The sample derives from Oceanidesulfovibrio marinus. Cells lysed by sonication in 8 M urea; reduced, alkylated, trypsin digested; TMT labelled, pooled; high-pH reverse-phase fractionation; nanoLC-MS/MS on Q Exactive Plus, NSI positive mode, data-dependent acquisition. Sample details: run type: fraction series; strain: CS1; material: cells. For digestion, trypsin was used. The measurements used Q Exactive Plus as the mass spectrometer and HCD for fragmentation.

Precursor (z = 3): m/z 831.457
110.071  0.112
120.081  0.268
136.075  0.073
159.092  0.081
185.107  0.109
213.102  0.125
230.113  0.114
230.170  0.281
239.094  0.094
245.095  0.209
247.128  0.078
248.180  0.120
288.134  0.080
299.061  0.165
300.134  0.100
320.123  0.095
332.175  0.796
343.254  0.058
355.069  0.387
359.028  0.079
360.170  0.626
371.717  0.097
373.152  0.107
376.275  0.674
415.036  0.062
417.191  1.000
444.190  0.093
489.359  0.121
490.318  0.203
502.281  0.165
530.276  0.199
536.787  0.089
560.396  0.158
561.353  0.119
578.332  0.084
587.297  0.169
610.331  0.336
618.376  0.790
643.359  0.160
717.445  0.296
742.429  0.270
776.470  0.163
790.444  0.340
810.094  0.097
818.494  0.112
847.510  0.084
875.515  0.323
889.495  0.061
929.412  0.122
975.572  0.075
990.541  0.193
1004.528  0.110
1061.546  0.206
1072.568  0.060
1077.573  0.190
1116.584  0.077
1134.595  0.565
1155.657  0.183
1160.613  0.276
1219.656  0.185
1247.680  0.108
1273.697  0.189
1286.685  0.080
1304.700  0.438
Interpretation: (+229.16)-DLANVFDGVIPM(+15.99)QASEAIK(+229.16)
Posterior probability: 98%
Alternative assignments: none
Formula: C105[13C]8H184N24[15N]2O34S; Calculated mass: 2491.3398 Da; Bonds covered: 13 of 18; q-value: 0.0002; Precursor neutral mass: 2491.349 Da; Residues the ladder does not order: D1-N4, P11-M12, S15-E16
Peak identities: [(376.28, "y1"), (610.33, "y9(2+)"), (230.17, "cleaved tag"), (1160.61, "b9"), (742.43, "b5"), (120.08, "imm(F)"), (1061.55, "b8"), (1273.70, "b10"), (1219.66, "y9"), (1155.66, "y9-CH4SO"), (776.47, "y5"), (643.36, "b4"), (560.40, "y3"), (489.36, "y2"), (1004.53, "b7"), (373.15, "internal-PM(+15.99)Q"), (320.12, "internal-FDG"), (444.19, "internal-PM(+15.99)QA"), (578.33, "y9-CH4SO(2+)"), (847.51, "y6"), (975.57, "y7"), (889.50, "b6")]